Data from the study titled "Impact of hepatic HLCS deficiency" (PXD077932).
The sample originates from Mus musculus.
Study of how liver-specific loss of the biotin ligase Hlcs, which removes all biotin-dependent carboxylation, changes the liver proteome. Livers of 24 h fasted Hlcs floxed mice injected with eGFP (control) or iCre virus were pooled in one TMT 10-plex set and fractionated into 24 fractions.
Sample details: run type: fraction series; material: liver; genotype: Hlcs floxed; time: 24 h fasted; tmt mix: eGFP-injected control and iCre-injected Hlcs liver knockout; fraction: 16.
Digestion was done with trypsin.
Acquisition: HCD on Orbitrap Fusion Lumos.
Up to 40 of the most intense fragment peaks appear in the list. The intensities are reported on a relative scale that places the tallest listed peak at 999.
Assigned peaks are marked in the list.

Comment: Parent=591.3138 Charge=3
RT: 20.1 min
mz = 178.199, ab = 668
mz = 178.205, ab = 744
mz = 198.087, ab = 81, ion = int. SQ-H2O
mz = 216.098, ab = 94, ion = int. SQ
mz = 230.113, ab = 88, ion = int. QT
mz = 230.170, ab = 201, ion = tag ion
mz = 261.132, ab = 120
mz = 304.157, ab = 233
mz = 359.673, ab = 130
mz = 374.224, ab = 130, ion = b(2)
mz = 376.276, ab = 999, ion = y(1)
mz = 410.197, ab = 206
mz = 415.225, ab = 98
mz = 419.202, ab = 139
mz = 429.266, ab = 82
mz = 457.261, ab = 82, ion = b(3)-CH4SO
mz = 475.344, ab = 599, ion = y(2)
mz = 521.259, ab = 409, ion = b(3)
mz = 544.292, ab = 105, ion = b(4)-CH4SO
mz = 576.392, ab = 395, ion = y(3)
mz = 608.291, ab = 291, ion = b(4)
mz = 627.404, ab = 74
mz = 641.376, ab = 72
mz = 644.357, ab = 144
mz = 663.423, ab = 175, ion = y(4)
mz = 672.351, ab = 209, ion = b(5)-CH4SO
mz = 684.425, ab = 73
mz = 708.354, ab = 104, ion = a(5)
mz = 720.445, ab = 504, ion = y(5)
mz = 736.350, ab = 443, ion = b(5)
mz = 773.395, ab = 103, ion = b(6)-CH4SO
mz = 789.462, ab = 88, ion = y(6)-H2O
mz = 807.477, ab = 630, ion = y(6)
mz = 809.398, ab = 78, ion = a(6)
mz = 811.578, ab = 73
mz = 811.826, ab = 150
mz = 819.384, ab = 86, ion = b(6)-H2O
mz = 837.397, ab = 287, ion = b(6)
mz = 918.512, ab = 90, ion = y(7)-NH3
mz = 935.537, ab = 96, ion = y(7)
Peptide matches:
1. [TMT6plex]-GSM[Oxidation]SQTQSGSTVK[TMT6plex] - 0.99
Modifications: a TMT 6/10/11-plex tag on the N-terminus, oxidation on M3 and a TMT 6/10/11-plex tag on K13; Formula: C66[13C]8H128N18[15N]2O27S; Backbone bonds with an ion: 11 of 12; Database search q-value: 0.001; Protein: Protease 1 (P15636); Location: 299-311; Protein's organism: Achromobacter lyticus; Measured neutral mass: 1770.920 Da; Residues the ladder does not order: G1-S2